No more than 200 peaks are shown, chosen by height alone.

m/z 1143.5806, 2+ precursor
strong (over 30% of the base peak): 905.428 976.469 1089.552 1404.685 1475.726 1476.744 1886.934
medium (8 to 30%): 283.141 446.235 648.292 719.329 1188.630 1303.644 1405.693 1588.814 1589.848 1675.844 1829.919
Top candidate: VNSVGPGSIATDVLASVASDEAAR - confident
Mods: none
Precursor error: -1.4 ppm
Backbone bonds with an ion: 13 of 23
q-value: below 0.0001
From protein: Ketoreductase domain-containing protein (CHLRE_07g315750v5, A8I6B9)
Location: 193-216
Protein's organism: Chlamydomonas reinhardtii
Precursor neutral mass: 2285.147 Da
Residues whose order the peaks leave open: V1-V4, P6-G7, D12-V13, S16-V17, S19-D20, E21-R24
Peak assignments:
* 446.235 = y(4)
* 648.292 = y(6)
* 719.329 = y(7)
* 905.428 = y(9)
* 976.469 = y(10)
* 1089.552 = y(11)
* 1303.644 = y(13)
* 1404.685 = y(14)
* 1475.726 = y(15)
* 1588.814 = y(16)
* 1675.844 = y(17)
* 1829.919 = y(19)
* 1886.934 = y(20)
* 283.141 = b(3)-18
* 1405.693 = y(14) 13C

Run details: Source organism: Chlamydomonas reinhardtii. Recorded for this sample: material: soluble secretome of mating gametes; extract: SDS-PAGE gel slice, tryptic digest. Proteolysis was carried out with trypsin. Instrument: Orbitrap Fusion.